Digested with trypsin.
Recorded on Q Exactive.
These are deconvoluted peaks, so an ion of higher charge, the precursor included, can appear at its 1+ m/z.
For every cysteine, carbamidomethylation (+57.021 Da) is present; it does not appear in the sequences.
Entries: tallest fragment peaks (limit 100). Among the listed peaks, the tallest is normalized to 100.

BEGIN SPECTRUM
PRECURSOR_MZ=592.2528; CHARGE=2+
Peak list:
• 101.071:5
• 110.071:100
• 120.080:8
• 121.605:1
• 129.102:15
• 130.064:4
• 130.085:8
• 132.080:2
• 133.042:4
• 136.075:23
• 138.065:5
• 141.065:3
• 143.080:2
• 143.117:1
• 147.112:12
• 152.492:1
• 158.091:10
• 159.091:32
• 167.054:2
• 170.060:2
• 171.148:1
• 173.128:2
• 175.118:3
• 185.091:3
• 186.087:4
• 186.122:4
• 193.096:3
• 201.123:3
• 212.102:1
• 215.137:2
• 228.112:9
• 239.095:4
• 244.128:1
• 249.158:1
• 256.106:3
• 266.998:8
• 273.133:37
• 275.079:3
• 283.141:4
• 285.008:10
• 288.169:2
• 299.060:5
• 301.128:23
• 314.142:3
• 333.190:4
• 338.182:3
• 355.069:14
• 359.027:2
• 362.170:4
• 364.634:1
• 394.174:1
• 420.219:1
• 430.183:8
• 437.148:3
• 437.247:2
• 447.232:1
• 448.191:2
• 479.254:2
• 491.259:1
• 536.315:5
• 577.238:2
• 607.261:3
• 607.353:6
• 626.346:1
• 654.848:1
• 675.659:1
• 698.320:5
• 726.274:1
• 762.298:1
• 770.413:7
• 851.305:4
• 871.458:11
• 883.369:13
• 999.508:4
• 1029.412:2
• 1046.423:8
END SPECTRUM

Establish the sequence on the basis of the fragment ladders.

Charge 2+ and m/z 592.2528 put the neutral mass of the precursor at 1182.491 Da.

y ions, from the C-terminus, starting at water plus a proton (19.018):
y1 147.112: +128.094 = K
y2 333.190: +186.078 = W
y3 447.232: +114.042 = N
y4 607.261: +160.029 = C(+57.02)
y6 883.369: +276.108 = tentatively E + F, order unknown
y7 1046.423: +163.054 = Y
From: last y ion; to: whole peptide (MH+); difference: 137.08 = H

b ions, from the N-terminus, starting at a proton (1.007):
b2 301.128: +300.121 = tentatively H + Y, or N + W, order unknown
b3 448.191: +147.063 = F
b4 577.238: +129.047 = E
b6 851.305: +274.067 = tentatively C(+57.02) + N, order unknown
Remaining mass between the last b ion and MH+ - H2O: 314.18 = tentatively K + W, order unknown

Calculated mass 1182.492 Da; matched peptide HYFECNWK.

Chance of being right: 99%
Peak assignments: y1 147.112 | y2 333.190 | y3 447.232 | y4 607.261 | y6 883.369 | y7 1046.423 | b2 301.128 | b3 448.191 | b4 577.238 | b6 851.305 | y1-H2O 129.102 | y1-NH3 130.085 | y7-NH3 1029.412 | b3-H2O 430.183 | a2 273.133 | int CN 275.079 | int FEC 437.148 | immonium H 110.071 | immonium F 120.080 | immonium C(cam) 133.042 | immonium Y 136.075 | immonium W 159.091